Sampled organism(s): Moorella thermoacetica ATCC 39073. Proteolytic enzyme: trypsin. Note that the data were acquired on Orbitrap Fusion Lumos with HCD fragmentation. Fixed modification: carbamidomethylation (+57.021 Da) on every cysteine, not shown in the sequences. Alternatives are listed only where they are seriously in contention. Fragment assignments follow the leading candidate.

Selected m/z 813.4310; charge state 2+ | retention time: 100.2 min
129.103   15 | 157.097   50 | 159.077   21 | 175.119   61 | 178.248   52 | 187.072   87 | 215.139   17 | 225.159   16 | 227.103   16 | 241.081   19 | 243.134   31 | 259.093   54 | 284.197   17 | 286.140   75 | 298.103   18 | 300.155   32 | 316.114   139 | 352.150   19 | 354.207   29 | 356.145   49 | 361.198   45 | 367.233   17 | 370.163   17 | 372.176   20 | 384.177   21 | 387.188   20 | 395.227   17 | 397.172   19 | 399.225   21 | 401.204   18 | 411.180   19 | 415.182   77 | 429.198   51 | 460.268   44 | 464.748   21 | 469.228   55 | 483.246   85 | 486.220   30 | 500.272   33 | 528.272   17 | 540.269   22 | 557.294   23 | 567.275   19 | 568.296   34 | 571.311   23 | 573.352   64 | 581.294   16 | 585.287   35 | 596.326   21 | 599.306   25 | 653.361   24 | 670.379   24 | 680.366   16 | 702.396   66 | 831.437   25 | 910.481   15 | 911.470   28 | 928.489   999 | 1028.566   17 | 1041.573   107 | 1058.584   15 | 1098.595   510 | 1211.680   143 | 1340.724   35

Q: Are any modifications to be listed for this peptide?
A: No, there is none to report.

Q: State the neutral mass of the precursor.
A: The m/z less the proton mass (1.00728), all multiplied by 2, is 1624.847 Da.

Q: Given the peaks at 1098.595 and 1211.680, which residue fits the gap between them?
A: The match is leucine or isoleucine (L/I): gap 113.085, residue mass 113.084.

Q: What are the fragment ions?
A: {"175.119": "y_1 +R", "361.198": "y_2 +W", "460.268": "y_3 +V", "573.352": "y_4 +I", "702.396": "y_5 +E", "831.437": "y_6 +E", "928.489": "y_7 +P", "464.748": "y_7++", "1041.573": "y_8 +L", "1098.595": "y_9 +G", "1211.680": "y_10 +L", "1340.724": "y_11 +E", "157.097": "b_2 +VG", "286.140": "b_3 +E", "415.182": "b_4 +E", "528.272": "b_5 +L", "585.287": "b_6 +G", "910.481": "y_7-H2O", "911.470": "y_7-NH3", "397.172": "b_4-H2O", "567.275": "b_6-H2O", "680.366": "b_7-H2O", "129.103": "a_2", "387.188": "a_4", "500.272": "a_5", "557.294": "a_6", "159.077": "internal GE-CO", "187.072": "internal GE", "215.139": "internal EL-CO", "227.103": "internal PE", "241.081": "internal EE-H2O", "243.134": "internal EL", "259.093": "internal EE", "284.197": "internal LGL", "298.103": "internal GEE-H2O", "300.155": "internal ELG", "316.114": "internal GEE", "356.145": "internal PEE", "372.176": "internal EEL", "429.198": "internal GEEL", "469.228": "internal LPEE", "568.296": "internal PEEIV"}

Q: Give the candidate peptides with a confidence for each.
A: VGEELGLPEEIVWR (firm, 99%)

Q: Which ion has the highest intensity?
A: The m/z 928.489 peak is y_7, meaning the last 7 residues (PEEIVWR), charge 1+.

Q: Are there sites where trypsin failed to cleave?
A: Missed cleavages: none.

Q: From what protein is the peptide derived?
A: GMP synthase [glutamine-hydrolyzing] (guaA, Q2RGP2), residues 378 to 391; the same sequence is also encoded elsewhere (other genes: 2).

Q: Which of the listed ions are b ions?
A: b2, b3, b4, b5 and b6.